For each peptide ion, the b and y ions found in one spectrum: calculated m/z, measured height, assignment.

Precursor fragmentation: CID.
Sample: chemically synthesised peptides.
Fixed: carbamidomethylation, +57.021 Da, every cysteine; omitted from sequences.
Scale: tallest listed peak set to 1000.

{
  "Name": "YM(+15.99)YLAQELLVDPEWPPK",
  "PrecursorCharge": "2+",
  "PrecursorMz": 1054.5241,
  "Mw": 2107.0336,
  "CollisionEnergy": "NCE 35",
  "msms": [[311.11, 9, "b2+"], [341.22, 193, "y3+"], [474.17, 43, "b3+"], [484.25, 8, "y8++"], [527.30, 67, "y4+"], [587.25, 31, "b4+"], [597.33, 4, "y10++"], [656.34, 12, "y5+"], [658.29, 49, "b5+"], [753.39, 450, "y6+"], [761.40, 13, "y13++"], [786.35, 46, "b6+"], [868.42, 1000, "y7+"], [899.47, 30, "y15++"], [915.39, 86, "b7+"], [967.49, 424, "y8+"], [972.99, 34, "y16++"], [1028.48, 193, "b8+"], [1080.57, 292, "y9+"], [1141.56, 276, "b9+"], [1193.66, 149, "y10+"], [1240.63, 621, "b10+"], [1322.70, 144, "y11+"], [1355.66, 193, "b11+"], [1450.76, 109, "y12+"], [1452.71, 16, "b12+"], [1521.79, 107, "y13+"], [1581.75, 19, "b13+"], [1634.88, 27, "y14+"], [1767.83, 257, "b14+"], [1797.94, 31, "y15+"], [1864.88, 20, "b15+"], [1961.94, 1, "b16+"]]
}

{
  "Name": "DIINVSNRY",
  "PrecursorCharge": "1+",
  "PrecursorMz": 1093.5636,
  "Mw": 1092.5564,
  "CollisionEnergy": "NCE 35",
  "msms": [[338.18, 5, "y2+"], [342.20, 6, "b3+"], [452.23, 8, "y3+"], [456.25, 33, "b4+"], [539.26, 25, "y4+"], [555.31, 43, "b5+"], [638.33, 33, "y5+"], [642.35, 7, "b6+"], [752.37, 30, "y6+"], [756.39, 8, "b7+"], [865.45, 38, "y7+"], [912.49, 147, "b8+"], [978.54, 1000, "y8+"]]
}

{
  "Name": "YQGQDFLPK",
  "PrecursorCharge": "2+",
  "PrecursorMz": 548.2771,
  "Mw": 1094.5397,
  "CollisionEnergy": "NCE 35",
  "msms": [[244.17, 129, "y2+"], [292.13, 234, "b2+"], [310.18, 2, "y5++"], [349.15, 21, "b3+"], [357.25, 42, "y3+"], [374.21, 13, "y6++"], [466.75, 57, "y8++"], [477.21, 36, "b4+"], [504.32, 93, "y4+"], [592.24, 46, "b5+"], [619.34, 44, "y5+"], [739.30, 34, "b6+"], [747.40, 36, "y6+"], [804.43, 1000, "y7+"], [852.39, 111, "b7+"], [932.48, 16, "y8+"], [949.44, 11, "b8+"]]
}